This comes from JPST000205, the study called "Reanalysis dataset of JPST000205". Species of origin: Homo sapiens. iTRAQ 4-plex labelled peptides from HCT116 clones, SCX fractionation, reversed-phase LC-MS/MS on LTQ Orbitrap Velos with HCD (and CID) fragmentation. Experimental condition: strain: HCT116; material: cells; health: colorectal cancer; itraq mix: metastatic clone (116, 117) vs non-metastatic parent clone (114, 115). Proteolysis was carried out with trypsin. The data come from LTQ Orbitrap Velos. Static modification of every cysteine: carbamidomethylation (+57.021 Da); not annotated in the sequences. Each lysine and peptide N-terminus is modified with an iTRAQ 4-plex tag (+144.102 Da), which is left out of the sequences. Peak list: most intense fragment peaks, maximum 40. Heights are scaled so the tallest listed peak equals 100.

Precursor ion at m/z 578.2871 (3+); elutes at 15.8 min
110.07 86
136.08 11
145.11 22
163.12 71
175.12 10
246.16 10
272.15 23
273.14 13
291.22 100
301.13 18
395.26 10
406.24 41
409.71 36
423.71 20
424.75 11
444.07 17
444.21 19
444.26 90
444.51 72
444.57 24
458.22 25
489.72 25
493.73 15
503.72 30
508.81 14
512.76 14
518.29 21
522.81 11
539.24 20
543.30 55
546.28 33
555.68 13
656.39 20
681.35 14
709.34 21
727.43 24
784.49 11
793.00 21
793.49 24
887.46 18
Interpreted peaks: 291.22 y1 +K; 406.24 y2 +D; 543.30 y3 +H; 272.15 y3^2; 656.39 y4 +L; 727.43 y5 +A; 887.46 y6 +C; 512.76 y7^2 +H; 246.16 b1 +T; 546.28 b3 +YH; 709.34 b4 +Y; 423.71 b5^2 +H; 503.72 b6^2 +C; 539.24 b7^2 +A; 518.29 a3; 681.35 a4; 273.14 int YH-28; 301.13 int YH; 110.07 imm H; 136.08 imm Y; 145.11 cleaved tag
Candidates, best first:
* TYHYHCALHDK [confident]
Modifications: only the fixed ones; Explained intensity: 54%; Bonds covered: 9 of 10; Protein: PHD finger protein 6 (PHF6, Q8IWS0); Protein's organism: Homo sapiens; Observed mass: 1731.839 Da; Residues whose order the peaks leave open: Y2-H3